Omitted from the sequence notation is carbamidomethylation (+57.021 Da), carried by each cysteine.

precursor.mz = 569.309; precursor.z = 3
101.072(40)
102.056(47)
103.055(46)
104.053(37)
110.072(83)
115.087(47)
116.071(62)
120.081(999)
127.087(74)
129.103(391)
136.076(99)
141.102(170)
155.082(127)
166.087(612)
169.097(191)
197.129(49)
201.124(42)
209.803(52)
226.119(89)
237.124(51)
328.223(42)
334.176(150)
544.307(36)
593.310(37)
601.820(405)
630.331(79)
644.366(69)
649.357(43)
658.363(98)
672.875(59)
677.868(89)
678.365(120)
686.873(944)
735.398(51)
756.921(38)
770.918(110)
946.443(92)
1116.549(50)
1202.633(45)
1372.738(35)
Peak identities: y1 +F at 166.087, y2 +A at 237.124, y3 +P at 334.176, b2^2+ +KK at 129.103, b10^2+ at 544.307, b11 +D at 1202.633, b11^2+ at 601.820, b12^2+ +L at 658.363, b13 +G at 1372.738, b13^2+ at 686.873, b14^2+ +P at 735.398, b15^2+ +A at 770.918, b11-NH3^2+ at 593.310, b12-H2O^2+ at 649.357, b13-H2O^2+ at 677.868, b13-NH3^2+ at 678.365, internal GP-CO at 127.087, internal PA-CO at 141.102, internal GP at 155.082, internal PA at 169.097, internal IS at 201.124, internal GPA at 226.119, Q immonium at 101.072, M immonium at 104.053, F immonium at 120.081
Proposed sequence: KKGQGRISTMDLGPAF (very likely, 90%)
Modified residues: none
Molecular formula: C74H124N22O22S
Calculated monoisotopic mass: 1704.8981 Da
Matched intensity: 85%
Cleavages seen: 7 of 15
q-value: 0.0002
Observed mass: 1704.905 Da

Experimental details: Material from Macrostomum lignano was analysed. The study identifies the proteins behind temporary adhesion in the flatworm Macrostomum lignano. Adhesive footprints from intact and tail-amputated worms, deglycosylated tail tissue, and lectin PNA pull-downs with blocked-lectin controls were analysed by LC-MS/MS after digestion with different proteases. The sample: strain: DV1; material: tail tissue; extract: deglycosylated. Enzyme used for proteolysis: Lys-N. The instrument was Q Exactive, and the fragmentation method was HCD.